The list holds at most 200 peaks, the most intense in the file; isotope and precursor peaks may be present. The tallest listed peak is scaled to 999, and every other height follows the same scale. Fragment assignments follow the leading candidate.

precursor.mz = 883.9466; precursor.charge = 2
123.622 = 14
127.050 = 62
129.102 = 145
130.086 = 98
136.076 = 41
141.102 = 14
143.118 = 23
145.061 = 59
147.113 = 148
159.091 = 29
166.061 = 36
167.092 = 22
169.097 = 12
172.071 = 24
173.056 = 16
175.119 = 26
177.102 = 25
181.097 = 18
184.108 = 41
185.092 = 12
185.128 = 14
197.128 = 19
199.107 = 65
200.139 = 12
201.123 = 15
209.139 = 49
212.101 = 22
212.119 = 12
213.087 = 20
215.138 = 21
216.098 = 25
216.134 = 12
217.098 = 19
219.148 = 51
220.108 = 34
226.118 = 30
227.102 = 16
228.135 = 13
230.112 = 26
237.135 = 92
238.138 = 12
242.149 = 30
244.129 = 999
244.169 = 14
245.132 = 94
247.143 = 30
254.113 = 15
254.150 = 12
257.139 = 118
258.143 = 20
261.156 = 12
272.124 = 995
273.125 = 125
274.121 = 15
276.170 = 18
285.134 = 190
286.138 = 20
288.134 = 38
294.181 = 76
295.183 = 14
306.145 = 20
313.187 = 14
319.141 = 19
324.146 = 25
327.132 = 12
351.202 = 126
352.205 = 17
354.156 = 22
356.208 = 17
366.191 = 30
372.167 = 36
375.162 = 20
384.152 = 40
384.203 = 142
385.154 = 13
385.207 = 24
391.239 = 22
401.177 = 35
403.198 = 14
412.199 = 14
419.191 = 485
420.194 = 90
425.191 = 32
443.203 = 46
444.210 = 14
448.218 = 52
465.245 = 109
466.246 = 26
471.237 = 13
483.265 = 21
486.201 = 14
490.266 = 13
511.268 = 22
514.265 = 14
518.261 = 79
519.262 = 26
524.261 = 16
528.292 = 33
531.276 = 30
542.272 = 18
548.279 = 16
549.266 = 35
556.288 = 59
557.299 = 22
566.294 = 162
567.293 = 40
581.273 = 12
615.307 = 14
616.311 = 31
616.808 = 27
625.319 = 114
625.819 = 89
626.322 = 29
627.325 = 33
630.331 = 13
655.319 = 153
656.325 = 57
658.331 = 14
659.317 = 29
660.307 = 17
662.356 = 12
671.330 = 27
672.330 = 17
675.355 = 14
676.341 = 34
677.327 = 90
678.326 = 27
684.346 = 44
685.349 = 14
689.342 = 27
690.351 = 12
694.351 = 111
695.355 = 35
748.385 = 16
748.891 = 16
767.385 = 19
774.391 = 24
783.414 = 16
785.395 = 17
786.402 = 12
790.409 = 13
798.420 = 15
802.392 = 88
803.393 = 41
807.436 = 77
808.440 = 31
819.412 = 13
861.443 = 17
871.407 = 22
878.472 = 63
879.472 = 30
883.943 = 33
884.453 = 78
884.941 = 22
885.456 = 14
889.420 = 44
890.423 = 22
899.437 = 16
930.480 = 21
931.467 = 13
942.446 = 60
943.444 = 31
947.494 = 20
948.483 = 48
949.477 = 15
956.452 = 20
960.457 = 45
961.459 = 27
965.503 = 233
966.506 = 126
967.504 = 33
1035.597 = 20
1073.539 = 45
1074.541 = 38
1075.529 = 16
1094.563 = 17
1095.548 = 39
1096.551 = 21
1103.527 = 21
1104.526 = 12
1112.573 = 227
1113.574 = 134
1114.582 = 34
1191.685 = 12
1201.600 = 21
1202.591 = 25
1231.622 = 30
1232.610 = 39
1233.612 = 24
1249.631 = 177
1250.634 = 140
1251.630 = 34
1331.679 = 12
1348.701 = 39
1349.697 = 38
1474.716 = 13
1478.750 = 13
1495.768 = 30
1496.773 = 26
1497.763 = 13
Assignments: 147.113 is y1, 294.181 is y2, 351.202 is y3, 465.245 is y4, 566.294 is y5, 694.351 is y6, 807.436 is y7, 878.472 is y8, 965.503 is y9, 1112.573 is y10, 1249.631 is y11, 625.319 is y11(2+), 1348.701 is y12, 1495.768 is y13, 748.385 is y13(2+), 173.056 is b1, 272.124 is b2, 419.191 is b3, 518.261 is b4, 655.319 is b5, 802.392 is b6, 889.420 is b7, 960.457 is b8, 1073.539 is b9, 1201.600 is b10, 129.102 is y1-H2O, 130.086 is y1-NH3, 276.170 is y2-H2O, 448.218 is y4-NH3, 548.279 is y5-H2O, 549.266 is y5-NH3, 676.341 is y6-H2O, 677.327 is y6-NH3, 790.409 is y7-NH3, 861.443 is y8-NH3, 947.494 is y9-H2O, 948.483 is y9-NH3, 1094.563 is y10-H2O, 1095.548 is y10-NH3, 1231.622 is y11-H2O, 1232.610 is y11-NH3, 616.311 is y11-H2O(2+), 1331.679 is y12-NH3, 1478.750 is y13-NH3, 254.113 is b2-H2O, 871.407 is b7-H2O, 942.446 is b8-H2O, 145.061 is a1, 244.129 is a2, 490.266 is a4, 627.325 is a5, 774.391 is a6, 883.943 is precursor(2+), 172.071 is internal NG, 185.128 is internal AI, 209.139 is internal VH-CO, 212.101 is internal QT-H2O, 216.098 is internal TN, 219.148 is internal VF-CO, 230.112 is internal QT, 237.135 is internal VH, 242.149 is internal IQ, 247.143 is internal VF, 257.139 is internal HF-CO, 285.134 is internal HF, 288.134 is internal FSA-H2O, 306.145 is internal FSA, 313.187 is internal AIQ, 319.141 is internal NGF, 354.156 is internal HFS-H2O, 372.167 is internal HFS, 384.203 is internal FVH, 401.177 is internal QTNG, 443.203 is internal HFSA, 471.237 is internal VHFS, 238.138 is internal VH iso1, 245.132 is a2 iso1, 258.143 is internal HF-CO iso1, 273.125 is b2 iso1, 286.138 is internal HF iso1, 295.183 is y2 iso1, 352.205 is y3 iso1, 385.207 is internal FVH iso1, 420.194 is b3 iso1, 444.210 is internal HFSA iso1, 466.246 is y4 iso1, 519.262 is b4 iso1, 567.293 is y5 iso1, 616.808 is y11-H2O(2+) iso1, 625.819 is y11(2+) iso1, 626.322 is y11(2+) iso2, 656.325 is b5 iso1, 678.326 is y6-NH3 iso1, 695.355 is y6 iso1, 748.891 is y13(2+) iso1, 803.393 is b6 iso1, 808.440 is y7 iso1, 879.472 is y8 iso1, 890.423 is b7 iso1, 943.444 is b8-H2O iso1, 961.459 is b8 iso1, 966.506 is y9 iso1, 967.504 is y9 iso2, 1074.541 is b9 iso1, 1096.551 is y10-NH3 iso1, 1113.574 is y10 iso1, 1114.582 is y10 iso2, 1233.612 is y11-NH3 iso1, 1250.634 is y11 iso1, 1251.630 is y11 iso2, 1349.697 is y12 iso1, 1496.773 is y13 iso1
Match: (+57.02)-DVFVHFSAIQTNGFK, 75%

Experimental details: Taxonomy: Escherichia coli. Proteins were subjected to digestion with trypsin. Mass spectrometer: Q Exactive. Fragmentation method: HCD.